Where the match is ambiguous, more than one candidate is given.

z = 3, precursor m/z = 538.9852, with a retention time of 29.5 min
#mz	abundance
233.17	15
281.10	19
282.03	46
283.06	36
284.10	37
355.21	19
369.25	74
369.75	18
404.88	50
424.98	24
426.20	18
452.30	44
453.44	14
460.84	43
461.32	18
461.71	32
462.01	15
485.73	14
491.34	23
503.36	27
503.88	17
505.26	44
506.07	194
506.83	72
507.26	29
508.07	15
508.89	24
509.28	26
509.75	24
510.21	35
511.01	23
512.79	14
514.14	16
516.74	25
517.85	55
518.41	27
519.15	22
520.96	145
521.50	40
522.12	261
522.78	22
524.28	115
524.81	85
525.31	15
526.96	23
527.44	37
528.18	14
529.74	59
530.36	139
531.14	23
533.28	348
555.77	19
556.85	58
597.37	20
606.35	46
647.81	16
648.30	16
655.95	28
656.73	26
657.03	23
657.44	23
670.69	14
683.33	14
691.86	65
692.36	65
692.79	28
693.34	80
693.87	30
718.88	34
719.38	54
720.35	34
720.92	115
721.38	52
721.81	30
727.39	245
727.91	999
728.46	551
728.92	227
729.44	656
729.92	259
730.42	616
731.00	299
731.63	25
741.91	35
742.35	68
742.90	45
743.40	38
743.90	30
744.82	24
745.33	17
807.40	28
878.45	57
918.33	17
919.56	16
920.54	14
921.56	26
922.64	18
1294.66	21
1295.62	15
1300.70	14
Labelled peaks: 505.26 -> y5+, 533.28 -> precursor-H2O+++, 693.34 -> y7+, 720.92 -> b9++, 807.40 -> y8+, 878.45 -> y9+
Candidates:
1. [TMTpro]-K[TMTpro]ANSTTTAGR | 0.90
Modified residues: a TMTpro tag on the N-terminus and a TMTpro tag on K1; Monoisotopic mass: 1613.9346 Da; Cleavages seen: 5 of 9; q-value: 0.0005; From protein: Bromodomain-containing protein 3 (BRD3, Q15059); Protein's organism: Homo sapiens; Measured neutral mass: 1613.934 Da; Residues the ladder does not order: S4-T5, T6-G9

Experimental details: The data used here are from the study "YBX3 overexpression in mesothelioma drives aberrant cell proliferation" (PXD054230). The sample was sourced from Homo sapiens. Sample conditions: material: cultured cells; mixed conditions: mesothelioma patient-derived cell lines 7T, 8T, 13T and healthy primary control cells. The proteins underwent trypsin digestion. How were the spectra acquired? On Orbitrap Fusion Lumos, using CID. Fragments were measured at unit resolution, so match them within 0.5 m/z.